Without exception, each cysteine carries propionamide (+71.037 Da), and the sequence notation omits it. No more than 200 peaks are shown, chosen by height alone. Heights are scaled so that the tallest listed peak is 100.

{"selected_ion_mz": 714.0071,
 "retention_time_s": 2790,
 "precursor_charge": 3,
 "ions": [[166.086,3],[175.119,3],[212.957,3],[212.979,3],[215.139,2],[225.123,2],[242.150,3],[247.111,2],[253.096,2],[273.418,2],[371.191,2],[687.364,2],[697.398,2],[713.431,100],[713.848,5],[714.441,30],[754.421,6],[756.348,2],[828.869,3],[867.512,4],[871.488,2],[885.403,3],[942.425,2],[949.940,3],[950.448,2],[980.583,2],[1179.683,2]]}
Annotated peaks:
242.150 b2
949.940 y15^2
828.869 y13^2
885.403 y14^2
225.123 b2-NH3
950.448 y15^2 isotope
942.425 y7
371.191 b3
Likeliest peptide: LQELEQENTLFKDEM[Oxidation]EK - 0.90
Modifications: oxidation on M15
Molecular formula: C91H146N22O35S
Intensity explained: 10%
Protein: A-kinase anchoring protein 9 (AKAP9, A0A3Q1MK49)
Precursor neutral mass: 2138.999 Da

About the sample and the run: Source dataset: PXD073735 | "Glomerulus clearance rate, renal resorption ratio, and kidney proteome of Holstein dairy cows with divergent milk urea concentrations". organism=Bos taurus. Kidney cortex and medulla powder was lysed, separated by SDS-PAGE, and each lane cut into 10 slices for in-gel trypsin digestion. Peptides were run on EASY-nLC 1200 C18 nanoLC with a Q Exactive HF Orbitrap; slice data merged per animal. Recorded for this sample: strain: German Holstein; material: kidney cortex and medulla; medium: total mixed ration, 15% crude protein. Proteins were digested with trypsin. Measurements were performed with Q Exactive HF as the instrument.